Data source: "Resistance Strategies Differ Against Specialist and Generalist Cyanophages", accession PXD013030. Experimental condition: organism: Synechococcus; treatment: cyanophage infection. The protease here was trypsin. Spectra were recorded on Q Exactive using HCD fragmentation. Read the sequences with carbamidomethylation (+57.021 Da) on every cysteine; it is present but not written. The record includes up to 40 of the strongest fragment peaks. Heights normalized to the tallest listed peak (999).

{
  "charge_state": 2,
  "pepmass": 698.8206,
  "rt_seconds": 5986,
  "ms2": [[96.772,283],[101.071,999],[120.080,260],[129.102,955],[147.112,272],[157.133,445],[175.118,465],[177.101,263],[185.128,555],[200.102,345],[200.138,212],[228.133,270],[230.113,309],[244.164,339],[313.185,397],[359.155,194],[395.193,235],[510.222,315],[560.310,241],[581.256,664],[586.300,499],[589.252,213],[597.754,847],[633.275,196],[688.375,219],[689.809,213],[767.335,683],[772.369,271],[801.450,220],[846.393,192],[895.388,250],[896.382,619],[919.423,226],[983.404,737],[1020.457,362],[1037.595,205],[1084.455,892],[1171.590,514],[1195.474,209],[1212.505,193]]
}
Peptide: IAQTSEWADM[Oxidation]TK
Conf.: 99%
Mods: oxidation on M10; Molecular formula: C59H93N15O22S; Monoisotopic mass: 1395.6340 Da; Precursor mass error: -5.3 ppm; Matched intensity: 66%; Bond coverage: 9 of 11; Termini: one end was not made by the enzyme; Order not fixed by the main ion series: I1-A2, M10-T11
Ion assignments:
101.071	immonium Q
129.102	y1-H2O
147.112	y1
157.133	a2
185.128	b2
200.102	int. AQ
230.113	int. QT
313.185	b3
395.193	y3
510.222	y4
581.256	y5
597.754	y10-H2O++
633.275	y11-H2O++
689.809	prec-H2O++
767.335	y6
896.382	y7
983.404	y8
1020.457	y9-CH4SO
1084.455	y9
1195.474	y10-NH3
1212.505	y10